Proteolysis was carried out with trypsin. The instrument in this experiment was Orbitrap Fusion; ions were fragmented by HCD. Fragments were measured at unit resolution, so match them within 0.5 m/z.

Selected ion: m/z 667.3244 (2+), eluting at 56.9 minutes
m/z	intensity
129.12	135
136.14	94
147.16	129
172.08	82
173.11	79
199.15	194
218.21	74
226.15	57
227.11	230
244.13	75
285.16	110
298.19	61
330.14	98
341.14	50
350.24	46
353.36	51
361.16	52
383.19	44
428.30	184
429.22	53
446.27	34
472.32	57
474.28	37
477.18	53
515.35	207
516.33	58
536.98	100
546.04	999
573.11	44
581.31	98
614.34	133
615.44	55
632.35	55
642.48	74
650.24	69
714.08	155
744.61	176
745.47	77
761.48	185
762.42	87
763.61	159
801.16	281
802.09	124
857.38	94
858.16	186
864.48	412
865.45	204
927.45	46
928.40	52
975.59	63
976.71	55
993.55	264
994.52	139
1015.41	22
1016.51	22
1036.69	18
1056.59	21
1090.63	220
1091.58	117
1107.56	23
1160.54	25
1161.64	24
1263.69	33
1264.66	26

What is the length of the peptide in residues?
The peptide has 13 residues.

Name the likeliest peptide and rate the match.
GDAPECFVSPLAK
P(correct): 0.99
Alternative assignments: none found

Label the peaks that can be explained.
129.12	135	y1-H2O
136.14	94	none
147.16	129	y1
172.08	82	none
173.11	79	b2
199.15	194	none
218.21	74	y2
226.15	57	b3-H2O
227.11	230	b3-NH3
244.13	75	b3
285.16	110	none
298.19	61	none
330.14	98	none
341.14	50	b4
350.24	46	none
353.36	51	none
361.16	52	none
383.19	44	none
428.30	184	y4
429.22	53	y4 13C
446.27	34	none
472.32	57	none
474.28	37	none
477.18	53	none
515.35	207	y5
516.33	58	y5 13C
536.98	100	y10-H2O²⁺
546.04	999	y10²⁺
573.11	44	b6
581.31	98	y11²⁺
614.34	133	y6
615.44	55	y6 13C
632.35	55	none
642.48	74	none
650.24	69	none
714.08	155	none
744.61	176	none
745.47	77	none
761.48	185	y7
762.42	87	y7 13C
763.61	159	none
801.16	281	none
802.09	124	none
857.38	94	none
858.16	186	none
864.48	412	y8
865.45	204	y8 13C
927.45	46	none
928.40	52	none
975.59	63	none
976.71	55	none
993.55	264	y9
994.52	139	y9 13C
1015.41	22	none
1016.51	22	none
1036.69	18	none
1056.59	21	none
1090.63	220	y10
1091.58	117	y10 13C
1107.56	23	none
1160.54	25	none
1161.64	24	none
1263.69	33	none
1264.66	26	none

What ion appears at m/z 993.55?
m/z 993.55 is assigned as y9, that is, the last 9 residues (ECFVSPLAK), charge 1+.

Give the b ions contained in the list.
b2, b3, b4 and b6.

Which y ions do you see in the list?
y1, y2, y4, y5, y6, y7, y8, y9, y10 and y11.

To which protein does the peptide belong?
Monofunctional C1-tetrahydrofolate synthase, mitochondrial (Mthfd1l, Q3V3R1), residues 192 to 204.